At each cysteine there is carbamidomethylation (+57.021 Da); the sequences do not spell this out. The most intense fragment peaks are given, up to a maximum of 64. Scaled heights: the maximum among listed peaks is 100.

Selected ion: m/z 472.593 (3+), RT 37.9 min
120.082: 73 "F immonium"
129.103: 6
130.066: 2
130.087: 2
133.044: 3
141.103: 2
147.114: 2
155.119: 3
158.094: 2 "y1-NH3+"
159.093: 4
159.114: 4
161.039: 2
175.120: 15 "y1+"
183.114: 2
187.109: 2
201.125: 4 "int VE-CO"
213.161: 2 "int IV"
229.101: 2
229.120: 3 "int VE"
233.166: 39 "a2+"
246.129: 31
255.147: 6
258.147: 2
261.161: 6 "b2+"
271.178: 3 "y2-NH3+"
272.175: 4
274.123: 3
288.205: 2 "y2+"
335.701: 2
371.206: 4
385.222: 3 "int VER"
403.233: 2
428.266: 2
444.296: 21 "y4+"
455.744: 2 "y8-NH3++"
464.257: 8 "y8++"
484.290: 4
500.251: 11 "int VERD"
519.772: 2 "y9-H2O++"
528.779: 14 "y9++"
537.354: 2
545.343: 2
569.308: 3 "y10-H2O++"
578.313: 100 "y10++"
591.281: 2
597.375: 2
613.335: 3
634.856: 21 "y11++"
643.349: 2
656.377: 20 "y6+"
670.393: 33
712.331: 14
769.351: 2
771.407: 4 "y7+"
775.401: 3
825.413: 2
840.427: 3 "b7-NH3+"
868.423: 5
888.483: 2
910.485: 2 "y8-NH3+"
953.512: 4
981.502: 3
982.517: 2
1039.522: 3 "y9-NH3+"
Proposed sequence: FIVERDPDGVLR
Certainty: 99%
Alternative assignments: nothing close
Chemical formula: C63H102N18O19; Bonds covered: 9 of 11; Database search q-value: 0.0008; Protein: 28S ribosomal protein S22, mitochondrial (LOC113491756, A0A7E5V8U9); Position in protein: 152-163; Order not fixed by the main ion series: P7-D8, G9-V10

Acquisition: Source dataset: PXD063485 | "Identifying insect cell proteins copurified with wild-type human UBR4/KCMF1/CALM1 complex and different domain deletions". This one is from Trichoplusia ni. Recorded for this sample: strain: High Five cells; material: purified recombinant human UBR4/KCMF1/CALM1 complex with copurified insect proteins; extract: HisTrap affinity and size-exclusion purification. For digestion, trypsin was used. The measurements used Orbitrap Exploris 480 as the mass spectrometer and HCD for fragmentation.